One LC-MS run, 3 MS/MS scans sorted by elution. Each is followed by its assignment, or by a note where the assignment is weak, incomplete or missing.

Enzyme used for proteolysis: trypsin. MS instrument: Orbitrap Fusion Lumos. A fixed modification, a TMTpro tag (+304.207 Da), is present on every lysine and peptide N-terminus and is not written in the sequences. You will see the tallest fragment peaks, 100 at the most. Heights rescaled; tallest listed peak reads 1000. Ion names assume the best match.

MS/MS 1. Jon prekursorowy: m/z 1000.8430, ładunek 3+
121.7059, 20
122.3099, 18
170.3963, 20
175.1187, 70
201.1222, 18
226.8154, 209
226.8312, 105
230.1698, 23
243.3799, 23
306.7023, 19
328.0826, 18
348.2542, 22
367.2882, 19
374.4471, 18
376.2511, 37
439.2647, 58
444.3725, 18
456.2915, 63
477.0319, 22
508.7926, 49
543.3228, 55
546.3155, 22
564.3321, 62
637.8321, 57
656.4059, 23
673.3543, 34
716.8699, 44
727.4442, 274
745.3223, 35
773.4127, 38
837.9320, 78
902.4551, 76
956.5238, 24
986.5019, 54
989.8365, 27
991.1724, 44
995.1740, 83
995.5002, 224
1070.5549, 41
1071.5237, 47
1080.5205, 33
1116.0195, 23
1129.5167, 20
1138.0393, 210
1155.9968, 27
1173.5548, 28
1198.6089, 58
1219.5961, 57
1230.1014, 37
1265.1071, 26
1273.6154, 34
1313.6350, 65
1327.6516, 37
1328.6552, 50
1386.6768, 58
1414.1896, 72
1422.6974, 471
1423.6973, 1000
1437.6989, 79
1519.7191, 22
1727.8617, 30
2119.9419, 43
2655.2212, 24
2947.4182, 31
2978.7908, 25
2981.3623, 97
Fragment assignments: y7 = 727.4442, prec-NH3+++ 13C = 995.5002, prec-NH3+++ = 995.1740, y1 = 175.1187, y4 = 456.2915, b3 = 564.3321, y4-NH3 = 439.2647, y11 = 1198.6089, y5 = 543.3228, y12 13C = 1328.6552, b7++ = 508.7926, b17-NH3++ = 1071.5237, y10 = 1070.5549, b1 = 376.2511, y12 = 1327.6516, y16 = 1727.8617, y9 = 956.5238, y6 = 656.4059, a1 = 348.2542, b3-H2O = 546.3155
Candidate peptides:
1. ASTPAQRQ[Deamidated]QASLEEQNNDALSPAIR (35%)
2. ASTPAQRQQ[Deamidated]ASLEEQNNDALSPAIR (35%)
3. ASTPAQRQQASLEEQNNDALSPAIR via the M+1 peak (15%)
4. something else (15%)
The extra dalton could be deamidation or an isotope peak.

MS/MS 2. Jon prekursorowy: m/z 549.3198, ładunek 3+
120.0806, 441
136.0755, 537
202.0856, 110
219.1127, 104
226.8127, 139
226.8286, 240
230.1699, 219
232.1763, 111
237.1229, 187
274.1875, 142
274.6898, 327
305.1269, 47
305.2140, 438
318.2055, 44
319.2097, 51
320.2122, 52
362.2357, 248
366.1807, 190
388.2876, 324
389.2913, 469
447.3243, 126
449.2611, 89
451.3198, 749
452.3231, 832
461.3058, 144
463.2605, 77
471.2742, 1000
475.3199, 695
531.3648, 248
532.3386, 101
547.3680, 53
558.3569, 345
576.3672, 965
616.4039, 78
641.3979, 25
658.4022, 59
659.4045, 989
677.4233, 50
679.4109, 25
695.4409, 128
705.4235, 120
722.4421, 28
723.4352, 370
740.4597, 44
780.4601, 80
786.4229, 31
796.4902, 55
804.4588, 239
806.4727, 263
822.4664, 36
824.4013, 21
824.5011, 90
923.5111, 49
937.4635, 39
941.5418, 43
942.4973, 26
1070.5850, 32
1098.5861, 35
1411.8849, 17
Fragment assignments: nothing assigned
Candidate peptides: no reliable match

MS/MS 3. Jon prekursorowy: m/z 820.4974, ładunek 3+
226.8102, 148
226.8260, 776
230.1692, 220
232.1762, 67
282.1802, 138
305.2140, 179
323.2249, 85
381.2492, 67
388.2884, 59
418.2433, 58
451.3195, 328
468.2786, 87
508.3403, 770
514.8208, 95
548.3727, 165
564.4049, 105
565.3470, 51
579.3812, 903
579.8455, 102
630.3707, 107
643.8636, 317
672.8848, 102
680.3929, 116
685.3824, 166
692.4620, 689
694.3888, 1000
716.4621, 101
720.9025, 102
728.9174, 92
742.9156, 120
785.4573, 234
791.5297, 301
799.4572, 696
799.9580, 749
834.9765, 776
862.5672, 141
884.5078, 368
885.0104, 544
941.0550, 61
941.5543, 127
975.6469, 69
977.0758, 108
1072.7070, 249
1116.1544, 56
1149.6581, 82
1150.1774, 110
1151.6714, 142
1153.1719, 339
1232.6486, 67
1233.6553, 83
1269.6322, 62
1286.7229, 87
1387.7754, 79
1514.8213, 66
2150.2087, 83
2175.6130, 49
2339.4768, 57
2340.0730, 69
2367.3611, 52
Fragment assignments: b6++ = 694.3888, y3 = 579.3812, b9++ = 834.9765, y2 = 508.3403, b8++ 13C = 799.9580, b8++ = 799.4572, y4 = 692.4620, b10++ 13C = 885.0104, b10++ = 884.5078, y1 = 451.3195, b5++ = 643.8636, y5 = 791.5297, y8 = 1072.7070, whole tag = 305.2140, b6-H2O++ = 685.3824, y6 = 862.5672, int. PLA = 282.1802, b11++ 13C = 941.5543, b7++ = 742.9156, b3++ = 514.8208, b1 = 468.2786, b5 = 1286.7229, b6 = 1387.7754, y7 = 975.6469, int. PLAV = 381.2492, b11++ = 941.0550
Candidate peptides:
1. YKQEQ[Deamidated]TPLAVIAGK (65%)
2. YKQ[Deamidated]EQTPLAVIAGK (25%)
The site of the modification is ambiguous.